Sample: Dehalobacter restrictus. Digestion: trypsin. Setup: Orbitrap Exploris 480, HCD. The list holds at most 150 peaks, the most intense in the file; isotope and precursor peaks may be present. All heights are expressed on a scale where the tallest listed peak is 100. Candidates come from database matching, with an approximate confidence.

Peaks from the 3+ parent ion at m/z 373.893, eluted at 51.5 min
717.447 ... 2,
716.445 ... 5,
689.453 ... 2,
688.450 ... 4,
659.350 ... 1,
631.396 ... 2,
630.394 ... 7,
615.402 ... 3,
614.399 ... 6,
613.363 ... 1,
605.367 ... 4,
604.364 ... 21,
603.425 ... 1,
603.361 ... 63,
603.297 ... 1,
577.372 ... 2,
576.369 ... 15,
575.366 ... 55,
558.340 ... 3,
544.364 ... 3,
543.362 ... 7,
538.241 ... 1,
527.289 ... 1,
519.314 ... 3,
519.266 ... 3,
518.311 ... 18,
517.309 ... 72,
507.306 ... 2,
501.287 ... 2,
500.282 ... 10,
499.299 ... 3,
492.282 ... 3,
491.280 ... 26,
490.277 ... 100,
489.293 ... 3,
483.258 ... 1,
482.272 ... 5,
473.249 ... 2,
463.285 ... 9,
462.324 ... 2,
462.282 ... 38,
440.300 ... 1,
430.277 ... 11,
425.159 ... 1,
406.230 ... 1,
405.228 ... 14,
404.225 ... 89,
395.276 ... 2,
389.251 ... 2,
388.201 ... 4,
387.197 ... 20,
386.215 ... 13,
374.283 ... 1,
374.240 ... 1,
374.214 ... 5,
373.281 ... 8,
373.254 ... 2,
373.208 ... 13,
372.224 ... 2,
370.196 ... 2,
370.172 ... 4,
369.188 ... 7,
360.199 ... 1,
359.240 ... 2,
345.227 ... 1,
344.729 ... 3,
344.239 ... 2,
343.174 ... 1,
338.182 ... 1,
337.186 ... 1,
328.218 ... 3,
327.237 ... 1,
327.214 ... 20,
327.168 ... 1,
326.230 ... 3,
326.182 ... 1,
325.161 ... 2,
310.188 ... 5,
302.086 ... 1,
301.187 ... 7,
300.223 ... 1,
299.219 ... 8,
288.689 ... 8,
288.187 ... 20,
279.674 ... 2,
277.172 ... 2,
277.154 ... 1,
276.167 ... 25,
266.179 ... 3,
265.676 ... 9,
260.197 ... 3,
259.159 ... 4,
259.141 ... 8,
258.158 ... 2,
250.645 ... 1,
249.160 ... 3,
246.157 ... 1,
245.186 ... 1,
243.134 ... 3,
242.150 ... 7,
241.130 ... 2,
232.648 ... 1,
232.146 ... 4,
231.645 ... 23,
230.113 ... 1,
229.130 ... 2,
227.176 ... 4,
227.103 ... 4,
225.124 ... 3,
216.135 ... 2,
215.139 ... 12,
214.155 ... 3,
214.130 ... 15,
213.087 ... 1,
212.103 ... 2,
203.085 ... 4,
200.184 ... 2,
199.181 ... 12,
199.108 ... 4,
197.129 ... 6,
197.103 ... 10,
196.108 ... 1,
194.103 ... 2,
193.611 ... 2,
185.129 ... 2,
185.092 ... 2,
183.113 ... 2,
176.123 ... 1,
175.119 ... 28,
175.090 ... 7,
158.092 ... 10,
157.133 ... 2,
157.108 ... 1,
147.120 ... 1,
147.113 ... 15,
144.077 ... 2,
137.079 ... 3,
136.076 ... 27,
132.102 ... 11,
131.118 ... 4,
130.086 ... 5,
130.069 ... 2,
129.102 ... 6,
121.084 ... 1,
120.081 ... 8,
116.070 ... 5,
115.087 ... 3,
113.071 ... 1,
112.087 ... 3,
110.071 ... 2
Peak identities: 175.119 is y1; 276.167 is y2; 404.225 is y3; 517.309 is y4; 259.159 is y4^2; 630.394 is y5; 214.130 is b2; 327.214 is b3; 490.277 is b4; 603.361 is b5; 716.445 is b6; 157.108 is y1-H2O; 158.092 is y1-NH3; 258.158 is y2-H2O; 259.141 is y2-NH3; 386.215 is y3-H2O; 387.197 is y3-NH3; 193.611 is y3-H2O^2; 194.103 is y3-NH3^2; 499.299 is y4-H2O; 500.282 is y4-NH3; 250.645 is y4-NH3^2; 613.363 is y5-NH3; 197.103 is b2-NH3; 310.188 is b3-NH3; 473.249 is b4-NH3; 299.219 is a3; 462.282 is a4; 575.366 is a5; 688.450 is a6; 199.181 is int(IL-CO); 212.103 is int(QT-H2O); 214.155 is int(LQ-CO); 227.176 is int(IL); 230.113 is int(QT); 242.150 is int(LQ); 249.160 is int(LY-CO); 277.154 is int(LY); 112.087 is imm(R-NH3); 136.076 is imm(Y); 137.079 is imm(Y)+i; 176.123 is y1+i; 200.184 is int(IL-CO)+i; 277.172 is y2+i; 300.223 is a3+i; 328.218 is b3+i; 388.201 is y3-NH3+i; 405.228 is y3+i; 406.230 is y3+2i; 463.285 is a4+i; 491.280 is b4+i; 492.282 is b4+2i; 501.287 is y4-NH3+i; 518.311 is y4+i; 519.314 is y4+2i; 576.369 is a5+i; 577.372 is a5+2i; 604.364 is b5+i; 605.367 is b5+2i; 631.396 is y5+i; 689.453 is a6+i; 717.447 is b6+i
Sequences that fit: {"GRLYILQTR": "99%"}
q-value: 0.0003; Protein match: Pyruvate, phosphate dikinase (GQ588_03370, A0A857DGC1); Residues: 330-338; Taxon: Dehalobacter restrictus; Order not fixed by the main ion series: G1-R2